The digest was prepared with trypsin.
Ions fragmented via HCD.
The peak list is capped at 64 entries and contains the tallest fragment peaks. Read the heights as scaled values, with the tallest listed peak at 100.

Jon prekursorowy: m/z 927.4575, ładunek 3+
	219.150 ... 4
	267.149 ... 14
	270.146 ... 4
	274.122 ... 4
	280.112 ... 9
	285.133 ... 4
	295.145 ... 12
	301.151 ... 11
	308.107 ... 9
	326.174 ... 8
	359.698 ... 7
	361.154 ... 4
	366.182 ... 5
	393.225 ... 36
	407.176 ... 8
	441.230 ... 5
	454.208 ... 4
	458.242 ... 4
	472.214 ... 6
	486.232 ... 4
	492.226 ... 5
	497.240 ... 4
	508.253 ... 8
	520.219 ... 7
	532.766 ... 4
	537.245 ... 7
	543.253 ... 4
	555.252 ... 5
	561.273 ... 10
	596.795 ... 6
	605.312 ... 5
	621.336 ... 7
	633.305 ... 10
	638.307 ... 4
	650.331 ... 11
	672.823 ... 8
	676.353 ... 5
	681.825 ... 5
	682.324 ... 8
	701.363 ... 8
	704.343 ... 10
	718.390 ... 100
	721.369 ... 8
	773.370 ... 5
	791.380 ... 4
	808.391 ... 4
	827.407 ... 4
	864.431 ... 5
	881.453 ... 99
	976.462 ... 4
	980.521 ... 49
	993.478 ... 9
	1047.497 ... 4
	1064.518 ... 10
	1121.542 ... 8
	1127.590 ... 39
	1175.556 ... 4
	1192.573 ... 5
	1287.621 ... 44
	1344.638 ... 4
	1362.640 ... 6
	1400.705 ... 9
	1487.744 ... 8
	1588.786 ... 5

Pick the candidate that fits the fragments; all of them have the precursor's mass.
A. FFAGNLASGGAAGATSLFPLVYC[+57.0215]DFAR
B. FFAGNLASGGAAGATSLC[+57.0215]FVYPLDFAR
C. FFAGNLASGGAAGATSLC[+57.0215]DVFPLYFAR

B; FFAGNLASGGAAGATSLC[+57.0215]FVYPLDFAR.

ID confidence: 99%
Peaks accounted for:
- a2+, 267.149
- int(LC[+57.0215]), 274.122
- int(C[+57.0215]F-CO), 280.112
- b2+, 295.145
- int(AGAT), 301.151
- int(C[+57.0215]F), 308.107
- int(PLD), 326.174
- y6++, 359.698
- int(SLC[+57.0215]), 361.154
- b3+, 366.182
- y3+, 393.225
- int(C[+57.0215]FV), 407.176
- y7++, 441.230
- y4+, 508.253
- b5-NH3+, 520.219
- b5+, 537.245
- y5+, 621.336
- b6-NH3+, 633.305
- b6+, 650.331
- y6-NH3+, 701.363
- b7-NH3+, 704.343
- y6+, 718.390
- b7+, 721.369
- b8-NH3+, 791.380
- y7-NH3+, 864.431
- y7+, 881.453
- b11-NH3+, 976.462
- y8+, 980.521
- b11+, 993.478
- b12-NH3+, 1047.497
- b12+, 1064.518
- b13+, 1121.542
- y9+, 1127.590
- b14-NH3+, 1175.556
- b14+, 1192.573
- y10+, 1287.621
- b16-H2O+, 1362.640
- y11+, 1400.705
- y12+, 1487.744
- y13+, 1588.786